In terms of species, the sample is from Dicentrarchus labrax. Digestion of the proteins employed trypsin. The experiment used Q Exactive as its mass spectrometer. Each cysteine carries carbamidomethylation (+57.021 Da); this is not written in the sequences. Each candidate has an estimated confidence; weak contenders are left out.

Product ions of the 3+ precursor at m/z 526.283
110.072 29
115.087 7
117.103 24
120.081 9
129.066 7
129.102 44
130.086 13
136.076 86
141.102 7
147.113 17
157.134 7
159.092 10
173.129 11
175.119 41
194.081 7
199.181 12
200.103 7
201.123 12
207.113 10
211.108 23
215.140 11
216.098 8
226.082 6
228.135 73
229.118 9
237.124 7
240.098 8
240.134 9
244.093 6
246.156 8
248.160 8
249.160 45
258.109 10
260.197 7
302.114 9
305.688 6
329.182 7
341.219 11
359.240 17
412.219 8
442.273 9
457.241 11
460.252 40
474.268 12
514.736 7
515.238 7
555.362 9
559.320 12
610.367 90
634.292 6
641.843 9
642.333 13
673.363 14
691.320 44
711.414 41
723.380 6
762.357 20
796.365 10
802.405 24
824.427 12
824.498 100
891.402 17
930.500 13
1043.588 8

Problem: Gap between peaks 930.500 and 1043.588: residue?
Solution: The gap amounts to 113.088; the matching residue is leucine or isoleucine (L/I) at residue mass 113.084.

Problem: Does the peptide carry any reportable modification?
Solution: No, there is none to report.

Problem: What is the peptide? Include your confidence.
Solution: {"LYQELKENVGLDR": "99%"}

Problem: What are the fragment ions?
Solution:
  136.08 immonium Y
  175.12 y1
  249.16 a2
  457.24 y8-NH3++
  460.25 y4
  559.32 y5
  641.84 y11-H2O++
  642.33 y11-NH3++
  673.36 y6
  723.38 y12-H2O++
  802.41 y7
  930.50 y8
  1043.59 y9
Apparently also in the isolation window: LSGAQINEAGCDLAR (3+), giving b2 201.12, y2 246.16, b4 329.18, y3 359.24, y4 474.27, y6 691.32, y7 762.36, y8 891.40